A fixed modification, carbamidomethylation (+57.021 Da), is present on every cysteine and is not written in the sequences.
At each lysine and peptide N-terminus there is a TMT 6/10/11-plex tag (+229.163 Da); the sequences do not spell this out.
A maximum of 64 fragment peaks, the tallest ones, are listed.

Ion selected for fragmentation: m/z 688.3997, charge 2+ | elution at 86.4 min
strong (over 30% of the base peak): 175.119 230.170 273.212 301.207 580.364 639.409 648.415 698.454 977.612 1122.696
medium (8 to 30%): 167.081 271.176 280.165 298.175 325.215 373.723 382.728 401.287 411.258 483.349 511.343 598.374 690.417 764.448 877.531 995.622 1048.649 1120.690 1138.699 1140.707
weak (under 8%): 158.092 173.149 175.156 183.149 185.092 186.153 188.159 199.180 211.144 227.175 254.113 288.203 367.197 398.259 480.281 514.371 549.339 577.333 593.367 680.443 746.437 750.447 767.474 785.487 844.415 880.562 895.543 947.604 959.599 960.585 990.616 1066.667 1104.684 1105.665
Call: APLS[Phospho]PSLLIR (prob. 98%)
Mods: phosphorylation on S4 | Monoisotopic mass: 1374.7839 Da | Precursor error: +0.7 ppm | Explained intensity: 66% | Bonds covered: 8 of 9 | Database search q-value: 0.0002 | Protein: Protein phosphatase 1 regulatory subunit 15A (PPP1R15A, O75807) | Organism: Homo sapiens | Neutral mass: 1374.785 Da
Fragment annotation:
y1 175.119
y2 288.203
y3 401.287
y4 514.371
y6 698.454
b1 301.207
b2 398.259
b3 511.343
y1-17 158.092
y2-17 271.176
y6-18 680.443
y7-98 767.474
y8-98 880.562
y9-98 977.612
b4-98 580.364
b6-98 764.448
b6-18 844.415
b7-98 877.531
b8-98 990.616
a1 273.212
a3 483.349
parent-98^2 639.409
internal PS-18 167.081
internal PL-28 183.149
internal PS 185.092
internal LL-28 199.180
internal PL 211.144
internal LL 227.175
internal PSL-18 280.165
internal PSL 298.175
internal PSLL 411.258
intact tag 230.170

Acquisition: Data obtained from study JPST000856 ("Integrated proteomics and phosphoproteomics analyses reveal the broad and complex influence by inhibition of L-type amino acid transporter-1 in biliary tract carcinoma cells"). Species of origin: Homo sapiens. The sample: strain: HuCCT1; material: biliary tract cancer cells; extract: IMAC phosphopeptide enrichment. Peptides were generated by digestion with trypsin. These spectra were measured on Q Exactive.